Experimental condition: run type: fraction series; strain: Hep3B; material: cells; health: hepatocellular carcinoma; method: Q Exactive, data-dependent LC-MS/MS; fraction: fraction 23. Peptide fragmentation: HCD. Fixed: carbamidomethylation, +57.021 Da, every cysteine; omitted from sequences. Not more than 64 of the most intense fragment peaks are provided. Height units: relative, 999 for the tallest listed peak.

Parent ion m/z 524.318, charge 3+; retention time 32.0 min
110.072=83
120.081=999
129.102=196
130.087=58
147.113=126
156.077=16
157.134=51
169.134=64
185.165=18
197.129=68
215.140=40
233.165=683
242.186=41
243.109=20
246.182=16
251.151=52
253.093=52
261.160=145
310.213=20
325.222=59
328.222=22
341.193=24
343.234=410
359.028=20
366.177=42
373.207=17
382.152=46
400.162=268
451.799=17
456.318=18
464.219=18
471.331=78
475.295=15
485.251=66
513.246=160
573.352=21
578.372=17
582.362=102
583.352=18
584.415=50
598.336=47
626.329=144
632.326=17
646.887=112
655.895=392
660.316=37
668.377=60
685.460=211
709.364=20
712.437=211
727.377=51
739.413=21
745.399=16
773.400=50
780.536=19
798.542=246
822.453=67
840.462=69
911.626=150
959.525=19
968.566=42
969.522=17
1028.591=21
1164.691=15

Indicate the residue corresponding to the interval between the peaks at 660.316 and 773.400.
The gap equals 113.084 and corresponds to leucine or isoleucine (L/I), which has a residue mass of 113.084.

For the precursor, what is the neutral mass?
Mass (neutral) 1569.932 Da, computed as (m/z − 1.00728) × 3.

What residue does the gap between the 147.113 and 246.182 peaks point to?
With a residue mass of 99.068, valine (V) matches the gap of 99.069.

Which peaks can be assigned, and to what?
110.072 → imm(H)
120.081 → imm(F)
129.102 → y1-H2O
130.087 → y1-NH3
147.113 → y1
169.134 → internal PV-CO
197.129 → internal PV
215.140 → internal LT
233.165 → a2
242.186 → internal LK
246.182 → y2
251.151 → internal HL
253.093 → internal DH
261.160 → b2
310.213 → internal LLT-H2O
325.222 → y3-H2O
328.222 → internal LLT
343.234 → y3
366.177 → internal DHL
400.162 → internal FDH
456.318 → y8²⁺
471.331 → y4
475.295 → y12³⁺
513.246 → internal LFDH
573.352 → y10-H2O²⁺
582.362 → y10²⁺
584.415 → y5
646.887 → y11-H2O²⁺
655.895 → y11²⁺
660.316 → b5
685.460 → y6
712.437 → y12²⁺
745.399 → a6
773.400 → b6
780.536 → y7-H2O
798.542 → y7
911.626 → y8
969.522 → b8-H2O

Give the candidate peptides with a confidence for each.
FLFDHLLTLKPVK 99%